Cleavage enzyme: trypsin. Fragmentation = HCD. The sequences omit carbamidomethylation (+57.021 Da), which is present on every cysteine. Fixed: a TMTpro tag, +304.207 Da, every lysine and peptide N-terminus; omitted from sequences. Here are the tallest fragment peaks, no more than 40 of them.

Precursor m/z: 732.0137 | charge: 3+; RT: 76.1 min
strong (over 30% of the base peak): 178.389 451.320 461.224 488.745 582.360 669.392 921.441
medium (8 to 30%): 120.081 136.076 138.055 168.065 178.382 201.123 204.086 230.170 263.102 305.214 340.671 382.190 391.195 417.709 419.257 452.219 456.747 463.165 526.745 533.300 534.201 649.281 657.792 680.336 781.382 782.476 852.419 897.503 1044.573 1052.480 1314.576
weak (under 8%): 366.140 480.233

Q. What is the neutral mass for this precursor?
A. The calculation (m/z − 1.00728) × 3 returns 2193.019 Da.

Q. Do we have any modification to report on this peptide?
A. Yes - oxidation on M3 and phosphorylation on S6.

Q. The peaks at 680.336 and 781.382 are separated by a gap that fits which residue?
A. Delta = 101.046; match: threonine (T) (residue mass 101.048).

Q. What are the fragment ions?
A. 451.320 -> y1 +K, 582.360 -> y2 +M, 669.392 -> y3 +S, 782.476 -> y4 +L, 897.503 -> y5 +D, 1044.573 -> y6 +F, 419.257 -> b1 +N, 533.300 -> b2 +N, 680.336 -> b3 +M(ox), 781.382 -> b4 +T, 852.419 -> b5 +A, 921.441 -> b6-H3PO4, 1052.480 -> b7-H3PO4, 1314.576 -> b9-H3PO4, 201.123 -> internal LS, 263.102 -> internal FD, 120.081 -> F immonium, 305.214 -> intact tag

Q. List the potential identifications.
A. NNM(ox)TAS(ph)MFDLSMK
Confidence: almost certain
Close rivals: n/a

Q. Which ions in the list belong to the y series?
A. y1, y2, y3, y4, y5 and y6.

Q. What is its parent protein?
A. Rab11 family-interacting protein 1 (Rab11fip1, Q9D620), residues 153 to 165; the same sequence is also encoded elsewhere (other genes: 1).

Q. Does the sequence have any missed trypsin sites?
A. There are none.

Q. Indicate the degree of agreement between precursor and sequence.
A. Theoretical m/z = 732.0128, thus error = +1.2 ppm.